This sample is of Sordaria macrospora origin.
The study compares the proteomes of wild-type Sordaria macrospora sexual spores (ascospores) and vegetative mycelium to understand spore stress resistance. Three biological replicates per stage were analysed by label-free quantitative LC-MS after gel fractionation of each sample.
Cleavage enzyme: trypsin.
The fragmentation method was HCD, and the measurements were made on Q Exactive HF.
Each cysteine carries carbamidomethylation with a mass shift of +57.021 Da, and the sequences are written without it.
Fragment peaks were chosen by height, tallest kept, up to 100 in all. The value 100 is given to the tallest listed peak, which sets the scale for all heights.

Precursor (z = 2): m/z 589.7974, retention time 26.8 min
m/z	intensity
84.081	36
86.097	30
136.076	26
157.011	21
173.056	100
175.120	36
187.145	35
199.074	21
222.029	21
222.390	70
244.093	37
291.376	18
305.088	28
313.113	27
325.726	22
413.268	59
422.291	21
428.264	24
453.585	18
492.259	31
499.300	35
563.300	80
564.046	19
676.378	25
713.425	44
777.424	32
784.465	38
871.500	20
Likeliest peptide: DGASATLAGM[+15.9949]IR
Match probability: 0.99
Other possibilities: n/a
Theoretical neutral mass: 1177.5761 Da
Precursor mass error: +3.5 ppm
Bonds covered: 7 of 11
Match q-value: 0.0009
Protein match: Uncharacterized protein (SMACR_03336, A0A8S8ZG01)
Location: 1809-1820
Organism: Sordaria macrospora
Neutral mass: 1177.580 Da
Assigned peaks: imm(L/I) = 86.097, b2 = 173.056, y1 = 175.120, b3 = 244.093, b4-H2O = 313.113, y4-CH4SO = 428.264, y4 = 492.259, y5-CH4SO = 499.300, y5 = 563.300, y6 = 676.378, y7 = 777.424, y8-CH4SO = 784.465, y9-CH4SO = 871.500